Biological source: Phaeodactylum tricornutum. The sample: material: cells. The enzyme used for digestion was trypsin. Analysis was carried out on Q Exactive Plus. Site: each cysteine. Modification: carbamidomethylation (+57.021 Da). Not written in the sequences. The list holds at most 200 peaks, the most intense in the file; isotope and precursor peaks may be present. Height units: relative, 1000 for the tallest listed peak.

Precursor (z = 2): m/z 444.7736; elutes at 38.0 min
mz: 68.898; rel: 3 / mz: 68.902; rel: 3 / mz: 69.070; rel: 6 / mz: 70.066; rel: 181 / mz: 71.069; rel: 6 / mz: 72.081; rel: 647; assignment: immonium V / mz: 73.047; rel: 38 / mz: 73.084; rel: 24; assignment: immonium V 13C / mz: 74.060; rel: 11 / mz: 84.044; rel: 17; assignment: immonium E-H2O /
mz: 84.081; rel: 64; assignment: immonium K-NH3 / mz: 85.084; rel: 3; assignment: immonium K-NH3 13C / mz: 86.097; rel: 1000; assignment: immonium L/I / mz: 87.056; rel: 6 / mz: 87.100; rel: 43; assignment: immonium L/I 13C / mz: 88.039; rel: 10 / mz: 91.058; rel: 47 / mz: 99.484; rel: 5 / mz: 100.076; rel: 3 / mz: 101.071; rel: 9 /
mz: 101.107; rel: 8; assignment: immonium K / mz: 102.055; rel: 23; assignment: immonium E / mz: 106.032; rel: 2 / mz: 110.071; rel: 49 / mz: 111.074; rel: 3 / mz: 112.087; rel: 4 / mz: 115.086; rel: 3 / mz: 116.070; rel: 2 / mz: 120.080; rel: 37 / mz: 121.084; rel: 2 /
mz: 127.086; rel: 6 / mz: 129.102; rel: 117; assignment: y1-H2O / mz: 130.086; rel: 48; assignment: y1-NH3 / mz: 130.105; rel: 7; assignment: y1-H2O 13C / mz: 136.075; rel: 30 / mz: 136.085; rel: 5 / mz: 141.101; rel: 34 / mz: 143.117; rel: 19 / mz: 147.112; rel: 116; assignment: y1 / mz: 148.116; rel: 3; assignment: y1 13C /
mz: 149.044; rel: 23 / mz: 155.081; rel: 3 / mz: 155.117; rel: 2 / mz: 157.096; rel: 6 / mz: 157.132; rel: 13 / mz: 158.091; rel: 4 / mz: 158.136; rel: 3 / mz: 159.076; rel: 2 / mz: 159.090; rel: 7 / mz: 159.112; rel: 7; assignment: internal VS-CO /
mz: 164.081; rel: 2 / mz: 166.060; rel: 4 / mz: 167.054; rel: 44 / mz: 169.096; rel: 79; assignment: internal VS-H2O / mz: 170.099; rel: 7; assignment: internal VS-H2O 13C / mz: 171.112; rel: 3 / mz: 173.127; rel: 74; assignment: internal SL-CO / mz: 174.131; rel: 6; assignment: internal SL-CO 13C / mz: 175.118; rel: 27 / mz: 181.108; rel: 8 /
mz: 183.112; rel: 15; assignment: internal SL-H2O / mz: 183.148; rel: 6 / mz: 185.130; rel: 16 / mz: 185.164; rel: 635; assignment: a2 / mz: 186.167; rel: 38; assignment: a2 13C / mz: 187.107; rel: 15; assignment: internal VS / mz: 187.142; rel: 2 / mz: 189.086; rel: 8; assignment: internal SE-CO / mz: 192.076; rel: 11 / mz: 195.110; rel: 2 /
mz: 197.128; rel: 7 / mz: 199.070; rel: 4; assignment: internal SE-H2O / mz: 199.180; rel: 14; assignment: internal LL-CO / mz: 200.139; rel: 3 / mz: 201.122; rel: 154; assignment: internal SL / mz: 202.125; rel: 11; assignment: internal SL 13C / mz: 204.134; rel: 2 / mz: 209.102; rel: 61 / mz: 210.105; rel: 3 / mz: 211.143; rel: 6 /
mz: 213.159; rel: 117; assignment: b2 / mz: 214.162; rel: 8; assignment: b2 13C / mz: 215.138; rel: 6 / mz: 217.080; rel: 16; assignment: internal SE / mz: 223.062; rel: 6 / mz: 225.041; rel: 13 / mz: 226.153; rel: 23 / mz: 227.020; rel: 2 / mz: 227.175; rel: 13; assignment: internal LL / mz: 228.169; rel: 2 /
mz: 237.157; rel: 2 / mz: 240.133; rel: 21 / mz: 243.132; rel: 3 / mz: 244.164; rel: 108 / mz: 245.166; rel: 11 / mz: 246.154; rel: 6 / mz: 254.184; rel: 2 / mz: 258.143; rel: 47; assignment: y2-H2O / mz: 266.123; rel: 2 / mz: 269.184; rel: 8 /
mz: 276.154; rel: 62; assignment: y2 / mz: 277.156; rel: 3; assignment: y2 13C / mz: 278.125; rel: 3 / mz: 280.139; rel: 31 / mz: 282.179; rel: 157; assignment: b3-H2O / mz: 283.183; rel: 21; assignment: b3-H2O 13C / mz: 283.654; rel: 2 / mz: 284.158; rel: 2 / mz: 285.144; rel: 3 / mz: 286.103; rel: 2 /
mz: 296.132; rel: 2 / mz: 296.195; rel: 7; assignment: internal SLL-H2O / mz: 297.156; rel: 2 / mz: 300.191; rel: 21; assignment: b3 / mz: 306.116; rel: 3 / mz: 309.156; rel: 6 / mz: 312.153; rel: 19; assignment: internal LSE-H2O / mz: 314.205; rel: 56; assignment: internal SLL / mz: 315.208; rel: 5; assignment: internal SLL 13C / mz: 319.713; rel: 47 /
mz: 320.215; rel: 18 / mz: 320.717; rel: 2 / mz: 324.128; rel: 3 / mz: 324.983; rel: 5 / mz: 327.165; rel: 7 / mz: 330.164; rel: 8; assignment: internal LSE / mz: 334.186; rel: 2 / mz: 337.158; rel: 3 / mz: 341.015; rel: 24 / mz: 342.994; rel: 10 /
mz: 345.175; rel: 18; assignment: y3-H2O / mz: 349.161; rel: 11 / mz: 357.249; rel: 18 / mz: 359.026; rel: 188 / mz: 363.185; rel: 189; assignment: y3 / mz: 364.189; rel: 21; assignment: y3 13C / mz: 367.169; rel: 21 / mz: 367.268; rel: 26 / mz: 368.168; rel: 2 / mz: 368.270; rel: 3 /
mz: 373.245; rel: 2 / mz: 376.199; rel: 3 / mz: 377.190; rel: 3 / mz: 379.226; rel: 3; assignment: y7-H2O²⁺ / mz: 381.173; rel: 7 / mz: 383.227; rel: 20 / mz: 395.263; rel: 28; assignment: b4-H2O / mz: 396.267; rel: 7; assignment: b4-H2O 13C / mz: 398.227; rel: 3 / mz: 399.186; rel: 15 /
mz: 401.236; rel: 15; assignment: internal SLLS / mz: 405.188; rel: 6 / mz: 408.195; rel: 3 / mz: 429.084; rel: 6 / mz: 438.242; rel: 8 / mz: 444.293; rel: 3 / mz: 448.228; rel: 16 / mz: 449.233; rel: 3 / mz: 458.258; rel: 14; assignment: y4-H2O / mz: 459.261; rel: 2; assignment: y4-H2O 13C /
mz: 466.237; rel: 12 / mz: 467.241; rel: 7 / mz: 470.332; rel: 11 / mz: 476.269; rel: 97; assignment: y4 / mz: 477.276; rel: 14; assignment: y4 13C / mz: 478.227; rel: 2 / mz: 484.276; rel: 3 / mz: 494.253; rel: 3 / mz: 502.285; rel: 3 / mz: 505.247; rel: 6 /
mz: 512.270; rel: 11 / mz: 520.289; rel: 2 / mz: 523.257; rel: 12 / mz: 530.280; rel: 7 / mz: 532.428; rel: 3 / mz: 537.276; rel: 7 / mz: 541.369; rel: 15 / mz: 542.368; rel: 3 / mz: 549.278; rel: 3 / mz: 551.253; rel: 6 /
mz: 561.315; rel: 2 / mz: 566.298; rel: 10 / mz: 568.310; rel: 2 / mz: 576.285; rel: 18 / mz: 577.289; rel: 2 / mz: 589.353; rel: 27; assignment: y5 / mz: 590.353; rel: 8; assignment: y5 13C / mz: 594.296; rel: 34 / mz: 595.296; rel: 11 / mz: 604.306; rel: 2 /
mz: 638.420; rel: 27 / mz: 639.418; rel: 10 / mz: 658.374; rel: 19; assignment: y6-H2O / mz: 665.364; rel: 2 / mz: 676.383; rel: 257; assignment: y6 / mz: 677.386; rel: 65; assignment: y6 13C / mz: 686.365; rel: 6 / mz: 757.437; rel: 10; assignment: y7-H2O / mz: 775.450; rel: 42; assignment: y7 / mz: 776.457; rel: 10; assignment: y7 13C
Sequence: LVSLLSEK
Match confidence: very high
Modified residues: none; Chemical formula: C40H73N9O13; Precursor error: -0.2 ppm; Bonds covered: 7 of 7; Protein's organism: Phaeodactylum tricornutum
Further peaks fit a co-eluting peptide: AHASVAGVPALLPK (3+), giving b2 209.102, y2 244.164, b3 280.139, y3 357.249, b4 367.169, b5 466.237, y4 470.332, b6 537.276, y5 541.369, b7 594.296, y6 638.420